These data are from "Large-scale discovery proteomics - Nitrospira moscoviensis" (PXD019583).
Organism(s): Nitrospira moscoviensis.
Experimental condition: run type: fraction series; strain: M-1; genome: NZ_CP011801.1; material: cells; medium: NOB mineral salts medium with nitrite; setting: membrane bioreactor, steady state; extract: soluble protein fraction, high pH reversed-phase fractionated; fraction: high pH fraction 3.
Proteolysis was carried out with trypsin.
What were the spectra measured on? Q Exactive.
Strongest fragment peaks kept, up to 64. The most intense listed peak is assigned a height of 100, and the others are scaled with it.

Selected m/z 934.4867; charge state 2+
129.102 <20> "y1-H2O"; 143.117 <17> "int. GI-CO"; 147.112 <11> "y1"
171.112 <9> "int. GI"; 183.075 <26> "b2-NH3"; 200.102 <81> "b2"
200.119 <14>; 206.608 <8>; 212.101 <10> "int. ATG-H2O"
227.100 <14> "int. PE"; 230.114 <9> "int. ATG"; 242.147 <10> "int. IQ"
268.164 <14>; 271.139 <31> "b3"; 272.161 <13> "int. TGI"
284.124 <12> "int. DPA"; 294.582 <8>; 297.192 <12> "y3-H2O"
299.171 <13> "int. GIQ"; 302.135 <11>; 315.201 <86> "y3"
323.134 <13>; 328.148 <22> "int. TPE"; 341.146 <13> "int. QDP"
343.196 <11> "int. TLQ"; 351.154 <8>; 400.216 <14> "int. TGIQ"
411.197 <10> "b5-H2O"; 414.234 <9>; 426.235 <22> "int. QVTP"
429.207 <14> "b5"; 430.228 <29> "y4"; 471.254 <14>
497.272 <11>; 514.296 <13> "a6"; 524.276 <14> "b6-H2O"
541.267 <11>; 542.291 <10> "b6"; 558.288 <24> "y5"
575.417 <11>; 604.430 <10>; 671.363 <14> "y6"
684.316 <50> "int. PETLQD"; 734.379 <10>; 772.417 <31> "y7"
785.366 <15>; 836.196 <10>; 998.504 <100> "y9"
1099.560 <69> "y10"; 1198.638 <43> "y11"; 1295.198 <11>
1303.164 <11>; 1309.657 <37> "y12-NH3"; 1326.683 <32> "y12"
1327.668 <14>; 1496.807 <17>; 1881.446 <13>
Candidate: AQATGIQVTPETLQDPAK, secure
Modified residues: none
Chemical formula: C80H134N22O29
Theoretical neutral mass: 1866.9687 Da
Bond coverage: 13 of 17
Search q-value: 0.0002
Protein match: LemA family protein (NITMOv2_4640, A0A0K2GJ93)
Protein's organism: Nitrospira moscoviensis
Precursor neutral mass: 1866.959 Da
Stretches of unproven order: A1-Q2, T4-G5, P10-E11, P16-A17